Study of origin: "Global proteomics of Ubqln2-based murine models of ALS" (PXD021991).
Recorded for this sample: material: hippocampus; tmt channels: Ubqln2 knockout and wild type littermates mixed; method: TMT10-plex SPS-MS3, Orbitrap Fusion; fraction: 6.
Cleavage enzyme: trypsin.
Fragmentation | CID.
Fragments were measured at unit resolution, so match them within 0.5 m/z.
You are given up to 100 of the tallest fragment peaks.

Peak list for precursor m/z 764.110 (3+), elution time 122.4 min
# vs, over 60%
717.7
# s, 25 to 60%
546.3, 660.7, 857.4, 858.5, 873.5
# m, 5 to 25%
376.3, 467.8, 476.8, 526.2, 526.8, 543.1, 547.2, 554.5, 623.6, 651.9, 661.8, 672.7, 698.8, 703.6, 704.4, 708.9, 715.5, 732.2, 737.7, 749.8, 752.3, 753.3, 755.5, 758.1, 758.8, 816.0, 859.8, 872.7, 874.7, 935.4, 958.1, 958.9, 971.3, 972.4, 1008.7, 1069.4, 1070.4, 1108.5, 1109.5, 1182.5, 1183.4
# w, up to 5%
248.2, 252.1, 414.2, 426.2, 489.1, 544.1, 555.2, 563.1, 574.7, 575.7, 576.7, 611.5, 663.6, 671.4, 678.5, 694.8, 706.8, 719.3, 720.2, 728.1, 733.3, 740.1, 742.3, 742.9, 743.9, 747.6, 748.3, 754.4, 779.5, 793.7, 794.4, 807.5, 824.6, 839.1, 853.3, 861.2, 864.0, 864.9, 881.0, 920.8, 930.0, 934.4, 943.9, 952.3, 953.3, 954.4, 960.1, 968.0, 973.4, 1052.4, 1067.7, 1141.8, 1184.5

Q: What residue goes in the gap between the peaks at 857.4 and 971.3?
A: Difference 113.9, in line with asparagine (N) (residue mass 114.0).

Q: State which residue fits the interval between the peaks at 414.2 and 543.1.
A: The gap equals 128.9 and corresponds to glutamate (E), which has a residue mass of 129.0.

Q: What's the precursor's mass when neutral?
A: That works out to 2289.308 Da: (m/z − 1.00728) × 3.

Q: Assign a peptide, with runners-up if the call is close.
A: (tmt)-ALEPQTTVIHNPVDGIK(tmt)
Probability: 99%

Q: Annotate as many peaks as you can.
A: 376.3 [y(1)]; 414.2 [b(2)]; 526.2 [b(8)-H2O^2 or b(3)-NH3]; 543.1 [b(3)]; 544.1 [b(3) iso1]; 546.3 [y(3)]; 547.2 [y(3) iso1]; 660.7 [y(10)^2 or b(10)^2]; 717.7 [b(11)^2]; 758.1 [parent-H2O^3]; 857.4 [y(6)]; 872.7 [b(14)^2]; 958.1 [b(16)^2]; 971.3 [y(7)]; 972.4 [y(7) iso1]; 1069.4 [b(8)]; 1070.4 [b(8) iso1]; 1108.5 [y(8)]; 1109.5 [y(8) iso1]; 1182.5 [b(9)]; 1183.4 [b(9) iso1]